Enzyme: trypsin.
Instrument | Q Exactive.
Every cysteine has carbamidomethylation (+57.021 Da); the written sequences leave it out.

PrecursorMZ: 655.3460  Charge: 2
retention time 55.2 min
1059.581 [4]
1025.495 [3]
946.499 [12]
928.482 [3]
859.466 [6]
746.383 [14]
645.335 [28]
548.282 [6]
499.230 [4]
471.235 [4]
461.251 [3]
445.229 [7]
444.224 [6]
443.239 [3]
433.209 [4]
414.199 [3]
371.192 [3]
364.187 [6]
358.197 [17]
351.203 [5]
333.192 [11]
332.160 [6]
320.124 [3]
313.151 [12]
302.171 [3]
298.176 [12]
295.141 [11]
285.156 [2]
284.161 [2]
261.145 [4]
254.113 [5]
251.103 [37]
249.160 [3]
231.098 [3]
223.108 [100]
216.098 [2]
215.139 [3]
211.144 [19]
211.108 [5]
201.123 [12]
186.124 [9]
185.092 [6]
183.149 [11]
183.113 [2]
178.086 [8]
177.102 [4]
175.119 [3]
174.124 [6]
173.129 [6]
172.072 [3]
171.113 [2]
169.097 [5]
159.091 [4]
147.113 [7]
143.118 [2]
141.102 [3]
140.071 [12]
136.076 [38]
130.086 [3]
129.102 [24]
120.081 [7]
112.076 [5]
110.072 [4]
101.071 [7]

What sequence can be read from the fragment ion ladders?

A neutral mass of 1308.677 Da follows from the precursor at m/z 655.3460 with charge 2+.

From the C-terminus, the y series, with water plus one proton (19.018) as its origin:
y1 147.113: +128.095 = K
y2 333.192: +186.079 = W
y3 461.251: +128.059 = Q
y4 548.282: +87.031 = S
y5 645.335: +97.053 = P
y6 746.383: +101.048 = T
y7 859.466: +113.083 = L/I
y8 946.499: +87.033 = S
y9 1059.581: +113.082 = L/I
MH+ minus the last y ion: 250.10 = a gap that fits S + Y (order open)

From a start of one proton (1.007), the b ions read from the N-terminal end:
b2 251.103: +250.096 = a gap that fits S + Y (order open)
b3 364.187: +113.084 = L/I

Sequence with mass gaps: <250.096>LSLTPSQWK. Leu and Ile weigh the same, so both are written L.

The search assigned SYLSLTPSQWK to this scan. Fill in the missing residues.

250.096 = SY (calculated 250.095)
The peptide's calculated mass is 1308.671 Da.

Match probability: 99%
Assigned peaks: {"immonium Q": 101.071, "y1-H2O": 129.102, "y1-NH3": 130.086, "immonium Y": 136.076, "y1": 147.113, "immonium W": 159.091, "internal-LS-CO": 173.129, "internal-LS-H2O": 183.113, "internal-PS": 185.092, "internal-LS": 201.123, "internal-LT": 215.139, "internal-SQ": 216.098, "a2": 223.108, "b2": 251.103, "internal-SLT-H2O": 284.161, "internal-PSQ-H2O": 295.141, "internal-SLT": 302.171, "internal-PSQ": 313.151, "y2": 333.192, "b3": 364.187, "internal-TPSQ": 414.199, "b4-H2O": 433.209, "y3-H2O": 443.239, "y3-NH3": 444.224, "y3": 461.251, "internal-PSQW": 499.230, "y4": 548.282, "y5": 645.335, "y6": 746.383, "y7": 859.466, "y8-H2O": 928.482, "y8": 946.499, "y9": 1059.581}